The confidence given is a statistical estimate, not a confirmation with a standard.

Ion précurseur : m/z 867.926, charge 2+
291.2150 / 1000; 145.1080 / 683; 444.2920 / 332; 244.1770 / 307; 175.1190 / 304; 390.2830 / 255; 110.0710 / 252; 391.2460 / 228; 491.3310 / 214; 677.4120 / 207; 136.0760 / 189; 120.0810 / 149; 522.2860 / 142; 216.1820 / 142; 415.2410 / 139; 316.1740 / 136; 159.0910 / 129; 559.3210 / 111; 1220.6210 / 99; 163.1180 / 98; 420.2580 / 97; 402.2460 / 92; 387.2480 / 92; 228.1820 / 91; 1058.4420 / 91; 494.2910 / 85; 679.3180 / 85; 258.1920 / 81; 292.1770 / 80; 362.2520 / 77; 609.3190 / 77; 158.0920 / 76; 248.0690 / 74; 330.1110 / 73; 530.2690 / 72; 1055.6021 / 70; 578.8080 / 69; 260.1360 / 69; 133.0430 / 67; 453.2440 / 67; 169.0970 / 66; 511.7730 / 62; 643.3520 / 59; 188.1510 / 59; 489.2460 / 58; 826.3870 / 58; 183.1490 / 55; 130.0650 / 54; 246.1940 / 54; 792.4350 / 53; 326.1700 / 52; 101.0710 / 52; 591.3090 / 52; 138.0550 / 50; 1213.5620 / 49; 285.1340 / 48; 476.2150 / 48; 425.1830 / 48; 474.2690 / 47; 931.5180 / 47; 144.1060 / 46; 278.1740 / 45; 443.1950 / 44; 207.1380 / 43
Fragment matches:
291.22 y1
145.11 tag ion
244.18 b1
390.28 y2
391.25 b2
491.33 y3
677.41 y4
120.08 immonium F
522.29 b3
216.18 a1
159.09 immonium W
1058.44 b8
494.29 a3
609.32 b4
248.07 internal SC(+57.02)
133.04 immonium C(cam)
792.44 y5
591.31 b4-H2O
1213.56 y9
Call: (+144.10)-VFMSC(+57.02)SSDWTVK(+144.10) (confidence 0.99)
Formula: C71[13C]6H119N17[15N]2O22S2
Explained intensity: 50%
Organism: Mus musculus
Neutral mass: 1733.837 Da
Stretches of unproven order: C5-S7

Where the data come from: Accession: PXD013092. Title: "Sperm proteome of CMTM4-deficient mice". The sample analysed here came from Mus musculus. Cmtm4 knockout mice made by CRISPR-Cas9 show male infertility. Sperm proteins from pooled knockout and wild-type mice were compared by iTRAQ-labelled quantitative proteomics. The sample was digested using trypsin. The instrument was Q Exactive.